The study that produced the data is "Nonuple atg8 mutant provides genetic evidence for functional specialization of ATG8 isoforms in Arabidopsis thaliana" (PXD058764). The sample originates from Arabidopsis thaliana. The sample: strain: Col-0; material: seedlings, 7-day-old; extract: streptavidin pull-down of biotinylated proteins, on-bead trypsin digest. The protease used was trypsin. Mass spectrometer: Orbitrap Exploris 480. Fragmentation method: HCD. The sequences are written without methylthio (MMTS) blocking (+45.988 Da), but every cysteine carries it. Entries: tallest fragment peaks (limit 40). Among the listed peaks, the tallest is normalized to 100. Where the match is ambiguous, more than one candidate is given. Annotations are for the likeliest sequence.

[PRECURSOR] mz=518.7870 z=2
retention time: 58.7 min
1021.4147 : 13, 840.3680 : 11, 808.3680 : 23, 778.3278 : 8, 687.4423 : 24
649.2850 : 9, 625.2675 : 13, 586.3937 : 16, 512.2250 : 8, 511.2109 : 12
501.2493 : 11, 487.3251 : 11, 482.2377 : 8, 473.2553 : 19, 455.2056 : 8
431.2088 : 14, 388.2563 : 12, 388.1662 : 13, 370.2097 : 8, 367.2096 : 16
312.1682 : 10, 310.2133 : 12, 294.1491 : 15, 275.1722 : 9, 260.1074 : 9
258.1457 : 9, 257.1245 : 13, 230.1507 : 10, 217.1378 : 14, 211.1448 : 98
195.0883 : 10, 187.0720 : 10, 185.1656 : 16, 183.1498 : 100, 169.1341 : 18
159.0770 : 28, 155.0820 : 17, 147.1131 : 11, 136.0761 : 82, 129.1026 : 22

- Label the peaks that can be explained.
  y1 at 147.1131, y2 at 275.1722, y3 at 388.2563, y4 at 487.3251, y5 at 586.3937, y6 at 687.4423, b2 at 187.0720, y1-H2O at 129.1026, y2-NH3 at 258.1457, a2 at 159.0770, Imm-Y at 136.0761

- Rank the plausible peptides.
  DAYTVVIQK (99%)

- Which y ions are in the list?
  y1, y2, y3, y4, y5 and y6.